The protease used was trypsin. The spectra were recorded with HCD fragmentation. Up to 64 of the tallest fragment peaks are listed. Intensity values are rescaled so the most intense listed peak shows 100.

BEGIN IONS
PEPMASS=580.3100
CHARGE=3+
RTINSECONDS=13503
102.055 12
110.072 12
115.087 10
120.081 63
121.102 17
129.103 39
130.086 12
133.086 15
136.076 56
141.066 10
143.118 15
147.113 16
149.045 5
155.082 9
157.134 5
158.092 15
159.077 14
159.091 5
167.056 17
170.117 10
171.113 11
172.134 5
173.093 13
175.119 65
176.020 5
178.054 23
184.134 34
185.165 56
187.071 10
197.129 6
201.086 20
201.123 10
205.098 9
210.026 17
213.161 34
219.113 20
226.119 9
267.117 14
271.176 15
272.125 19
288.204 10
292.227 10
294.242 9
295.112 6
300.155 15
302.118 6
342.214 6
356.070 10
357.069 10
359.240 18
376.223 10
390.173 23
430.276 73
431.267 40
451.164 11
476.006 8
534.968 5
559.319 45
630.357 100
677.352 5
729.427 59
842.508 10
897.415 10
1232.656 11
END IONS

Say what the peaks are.
175.12: y1 | 288.20: y2 | 359.24: y3 | 430.28: y4 | 559.32: y5 | 630.36: y6 | 729.43: y7 | 842.51: y8 | 1232.66: y12 | 213.16: b2 | 376.22: b3 | 897.42: b8 | 158.09: y1-NH3 | 271.18: y2-NH3 | 342.21: y3-NH3 | 185.17: a2 | 143.12: internal-VA-CO | 159.08: internal-DA-CO | 171.11: internal-VA | 173.09: internal-AE-CO | 187.07: internal-DA | 201.09: internal-AE | 205.10: internal-GF | 267.12: internal-YM-CO | 272.13: internal-AEA | 295.11: internal-YM | 300.16: internal-DAL | 451.16: internal-MGFD | 102.06: Imm-E | 120.08: Imm-F | 136.08: Imm-Y

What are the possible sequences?
LVYMGFDALVAEAALR 0.99

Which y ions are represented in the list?
y1, y2, y3, y4, y5, y6, y7, y8 and y12.

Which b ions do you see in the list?
b2, b3 and b8.

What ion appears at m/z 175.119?
Ion: y1. m/z: 175.119. Corresponds to the last residue (R), charge 1+.